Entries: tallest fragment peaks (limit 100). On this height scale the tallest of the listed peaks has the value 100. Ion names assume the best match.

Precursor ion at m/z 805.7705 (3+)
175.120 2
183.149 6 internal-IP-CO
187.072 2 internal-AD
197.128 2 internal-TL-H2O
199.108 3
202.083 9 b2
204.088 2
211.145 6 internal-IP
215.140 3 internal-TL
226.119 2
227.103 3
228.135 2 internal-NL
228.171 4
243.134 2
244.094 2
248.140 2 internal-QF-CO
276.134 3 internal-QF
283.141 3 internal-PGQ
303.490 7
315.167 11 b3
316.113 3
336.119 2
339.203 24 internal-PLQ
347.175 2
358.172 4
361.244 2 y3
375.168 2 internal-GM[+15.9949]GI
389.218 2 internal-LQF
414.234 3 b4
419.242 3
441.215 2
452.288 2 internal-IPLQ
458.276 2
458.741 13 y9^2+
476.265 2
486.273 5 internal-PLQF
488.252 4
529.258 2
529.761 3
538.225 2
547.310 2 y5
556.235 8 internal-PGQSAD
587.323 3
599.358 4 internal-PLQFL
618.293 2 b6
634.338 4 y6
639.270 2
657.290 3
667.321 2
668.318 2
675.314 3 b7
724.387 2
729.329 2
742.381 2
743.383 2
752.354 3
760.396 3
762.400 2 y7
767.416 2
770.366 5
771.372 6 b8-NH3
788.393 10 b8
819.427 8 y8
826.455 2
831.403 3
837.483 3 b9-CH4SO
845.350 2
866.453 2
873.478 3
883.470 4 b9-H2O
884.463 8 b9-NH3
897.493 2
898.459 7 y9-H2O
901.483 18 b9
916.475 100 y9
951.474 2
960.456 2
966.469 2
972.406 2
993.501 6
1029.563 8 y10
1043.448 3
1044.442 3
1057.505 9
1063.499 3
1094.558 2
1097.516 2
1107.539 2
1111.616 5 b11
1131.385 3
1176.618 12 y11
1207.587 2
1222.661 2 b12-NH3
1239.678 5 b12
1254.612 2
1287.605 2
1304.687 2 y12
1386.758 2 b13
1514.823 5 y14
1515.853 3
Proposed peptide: SNLVGM[+15.9949]GIIPLQFLPGQSADTLK
Probability: 0.99
Theoretical neutral mass: 2414.2879 Da; Intensity explained: 68%; Cleavages seen: 16 of 22; Precursor neutral mass: 2414.290 Da

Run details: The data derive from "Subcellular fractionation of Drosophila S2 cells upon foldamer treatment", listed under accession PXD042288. Biological source: Drosophila melanogaster. Conditions of this sample: material: cultured cells; medium: Schneider's Drosophila medium; time: 48 h. Protease for the digest: trypsin. Instrument: Q Exactive HF; fragmentation: HCD.